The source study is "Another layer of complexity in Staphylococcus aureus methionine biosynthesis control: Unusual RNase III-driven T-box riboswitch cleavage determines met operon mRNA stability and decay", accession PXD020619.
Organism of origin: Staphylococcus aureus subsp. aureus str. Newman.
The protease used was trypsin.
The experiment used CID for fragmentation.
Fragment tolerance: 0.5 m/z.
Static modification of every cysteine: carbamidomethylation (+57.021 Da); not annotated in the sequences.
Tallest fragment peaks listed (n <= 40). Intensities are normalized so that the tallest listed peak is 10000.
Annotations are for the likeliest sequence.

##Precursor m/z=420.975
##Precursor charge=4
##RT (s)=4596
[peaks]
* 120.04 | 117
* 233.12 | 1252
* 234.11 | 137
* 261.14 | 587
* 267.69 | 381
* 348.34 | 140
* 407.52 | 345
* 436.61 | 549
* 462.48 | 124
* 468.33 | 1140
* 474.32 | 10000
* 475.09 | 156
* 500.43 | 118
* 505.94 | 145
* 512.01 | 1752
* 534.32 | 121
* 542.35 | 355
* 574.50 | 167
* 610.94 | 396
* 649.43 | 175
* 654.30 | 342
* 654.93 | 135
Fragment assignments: y5²⁺ (267.69); y10²⁺ (542.35); y11²⁺ (610.94); y11³⁺ (407.52); y12²⁺ (654.30); y12³⁺ (436.61); y13³⁺ (474.32); y14³⁺ (512.01); b2 (261.14); y13-H2O³⁺ (468.33); a2 (233.12)
Call: FLLSHGFVMDGEGK[+8.0142]K[+8.0142], probability 99%
Molecular formula: C64[13C]12H117N15[15N]4O21S
Bonds covered: 6 of 14
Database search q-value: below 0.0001
Organism: Staphylococcus aureus